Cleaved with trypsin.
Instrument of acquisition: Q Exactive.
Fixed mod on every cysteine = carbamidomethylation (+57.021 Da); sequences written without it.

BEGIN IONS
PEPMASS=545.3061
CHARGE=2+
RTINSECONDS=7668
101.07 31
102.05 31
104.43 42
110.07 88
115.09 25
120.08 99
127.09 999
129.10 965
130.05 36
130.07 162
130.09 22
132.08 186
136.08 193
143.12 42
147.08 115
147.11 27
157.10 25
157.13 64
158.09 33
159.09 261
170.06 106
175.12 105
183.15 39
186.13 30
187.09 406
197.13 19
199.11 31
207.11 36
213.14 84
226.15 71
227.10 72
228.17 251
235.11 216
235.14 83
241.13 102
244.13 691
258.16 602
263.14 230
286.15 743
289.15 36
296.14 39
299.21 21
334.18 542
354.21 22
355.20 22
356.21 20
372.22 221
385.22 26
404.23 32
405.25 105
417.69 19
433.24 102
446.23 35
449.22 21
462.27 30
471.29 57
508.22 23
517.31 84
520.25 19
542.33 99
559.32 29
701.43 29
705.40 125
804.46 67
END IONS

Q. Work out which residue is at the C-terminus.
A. Glutamine (Q).

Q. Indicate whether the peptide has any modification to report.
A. No modification to report.

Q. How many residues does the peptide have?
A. 9 amino acid residues.

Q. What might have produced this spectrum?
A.
1. VWVYAVKPQ (confidence 0.99)

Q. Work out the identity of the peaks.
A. 147.08 = y1 +Q; 244.13 = y2 +P; 372.22 = y3 +K; 471.29 = y4 +V; 542.33 = y5 +A; 705.40 = y6 +Y; 804.46 = y7 +V; 286.15 = b2 +VW; 385.22 = b3 +V; 130.05 = y1-NH3; 227.10 = y2-NH3; 354.21 = y3-H2O; 355.20 = y3-NH3; 258.16 = a2; 299.21 = internal AVK; 334.18 = internal VYA; 433.24 = internal VYAV; 449.22 = internal WVY; 462.27 = internal YAVK; 520.25 = internal WVYA; 101.07 = Q immonium; 136.08 = Y immonium; 159.09 = W immonium

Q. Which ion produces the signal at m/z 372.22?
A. The peak at m/z 372.22 is the ion y3, which here means the last 3 residues (KPQ), charge 1+.

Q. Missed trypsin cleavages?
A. No missed cleavages.

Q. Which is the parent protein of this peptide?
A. Pyrroline-5-carboxylate reductase (proC_2, A0ABR4RKK5), residues 66 to 74.